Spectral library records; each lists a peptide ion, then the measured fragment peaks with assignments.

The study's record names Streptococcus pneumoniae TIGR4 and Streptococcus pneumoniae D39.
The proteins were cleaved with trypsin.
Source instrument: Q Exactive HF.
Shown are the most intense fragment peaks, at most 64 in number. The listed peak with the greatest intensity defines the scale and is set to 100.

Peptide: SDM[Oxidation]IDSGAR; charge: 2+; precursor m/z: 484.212
Masse 70.066 Int. 18,
Masse 84.081 Int. 8,
Masse 86.084 Int. 18,
Masse 128.082 Int. 100,
Masse 129.102 Int. 6,
Masse 147.113 Int. 4,
Masse 155.081 Int. 5,
Masse 157.062 Int. 4,
Masse 175.119 Int. 11 y1+,
Masse 212.101 Int. 5,
Masse 242.153 Int. 21,
Masse 254.152 Int. 3,
Masse 341.215 Int. 5,
Masse 348.159 Int. 3,
Masse 350.095 Int. 3 b3+,
Masse 390.212 Int. 12 y4+,
Masse 443.217 Int. 3,
Masse 467.302 Int. 9,
Masse 480.260 Int. 3,
Masse 505.239 Int. 12 y5+,
Masse 618.314 Int. 4 y6+
How sure: very strong, 99%

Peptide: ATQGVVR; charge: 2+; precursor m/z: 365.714
Masse 69.755 Int. 12,
Masse 70.066 Int. 19,
Masse 72.081 Int. 32 imm(V),
Masse 74.061 Int. 37 imm(T),
Masse 84.065 Int. 65,
Masse 100.076 Int. 43,
Masse 101.071 Int. 55 imm(Q),
Masse 109.527 Int. 13,
Masse 110.058 Int. 18,
Masse 127.086 Int. 17,
Masse 129.093 Int. 56,
Masse 145.097 Int. 67 a2+,
Masse 147.113 Int. 14,
Masse 155.081 Int. 28 b2-H2O+,
Masse 173.092 Int. 36 b2+,
Masse 175.120 Int. 94 y1+,
Masse 212.103 Int. 15,
Masse 221.305 Int. 16,
Masse 257.158 Int. 27 y2-NH3+,
Masse 270.665 Int. 54,
Masse 274.184 Int. 45 y2+,
Masse 284.007 Int. 16,
Masse 291.158 Int. 16,
Masse 348.933 Int. 83,
Masse 350.921 Int. 23,
Masse 368.925 Int. 21,
Masse 413.256 Int. 16 y4-NH3+,
Masse 430.276 Int. 100 y4+,
Masse 541.300 Int. 25 y5-NH3+,
Masse 558.335 Int. 58 y5+
How sure: strong, 95%

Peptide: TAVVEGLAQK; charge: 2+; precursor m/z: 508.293
Masse 72.081 Int. 57 imm(V),
Masse 86.096 Int. 18 imm(L/I),
Masse 101.071 Int. 20 imm(Q),
Masse 129.102 Int. 17 y1-H2O+,
Masse 145.097 Int. 98 a2+,
Masse 171.148 Int. 21 int(VV-CO),
Masse 173.092 Int. 100 b2+,
Masse 179.249 Int. 15,
Masse 199.144 Int. 16 int(VV),
Masse 201.125 Int. 16,
Masse 207.566 Int. 19,
Masse 221.379 Int. 27,
Masse 258.145 Int. 23 y2-NH3+,
Masse 272.157 Int. 36 b3+,
Masse 284.642 Int. 19,
Masse 346.204 Int. 33 y3+,
Masse 516.313 Int. 31 y5+,
Masse 645.351 Int. 33 y6+
How sure: very strong, 99%

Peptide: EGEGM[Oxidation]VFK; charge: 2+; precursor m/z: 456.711
Masse 70.066 Int. 34,
Masse 72.082 Int. 63 imm(V),
Masse 74.061 Int. 11,
Masse 84.065 Int. 100,
Masse 86.098 Int. 90,
Masse 100.076 Int. 9,
Masse 102.055 Int. 62 a1+,
Masse 113.071 Int. 10,
Masse 120.081 Int. 14 imm(F),
Masse 129.100 Int. 80,
Masse 130.079 Int. 70,
Masse 136.076 Int. 12,
Masse 141.077 Int. 37,
Masse 143.118 Int. 22,
Masse 144.065 Int. 14,
Masse 147.113 Int. 75 y1+,
Masse 155.083 Int. 9,
Masse 157.096 Int. 8,
Masse 159.077 Int. 13 a2+,
Masse 169.081 Int. 56,
Masse 175.119 Int. 25,
Masse 181.132 Int. 8,
Masse 183.116 Int. 24,
Masse 185.142 Int. 22,
Masse 186.124 Int. 7,
Masse 187.077 Int. 37,
Masse 189.087 Int. 9,
Masse 204.132 Int. 8,
Masse 205.064 Int. 9,
Masse 209.109 Int. 12,
Masse 210.025 Int. 11,
Masse 215.140 Int. 8,
Masse 227.139 Int. 7,
Masse 229.003 Int. 9,
Masse 261.155 Int. 9,
Masse 270.111 Int. 9,
Masse 275.206 Int. 7,
Masse 276.161 Int. 8,
Masse 288.206 Int. 7,
Masse 294.182 Int. 59 y2+,
Masse 305.186 Int. 6,
Masse 309.115 Int. 8,
Masse 313.201 Int. 12,
Masse 316.094 Int. 9,
Masse 322.675 Int. 19,
Masse 323.172 Int. 9,
Masse 337.115 Int. 15,
Masse 341.177 Int. 6,
Masse 355.124 Int. 39 b4-H2O+,
Masse 358.210 Int. 21,
Masse 373.258 Int. 8,
Masse 392.159 Int. 10,
Masse 393.251 Int. 15 y3+,
Masse 409.235 Int. 12,
Masse 410.170 Int. 6,
Masse 415.707 Int. 6,
Masse 467.277 Int. 7,
Masse 484.151 Int. 6,
Masse 491.229 Int. 6,
Masse 502.157 Int. 12 b5-H2O+,
Masse 509.245 Int. 7,
Masse 533.314 Int. 12,
Masse 596.306 Int. 14,
Masse 597.305 Int. 16 y5+
How sure: strong, 95%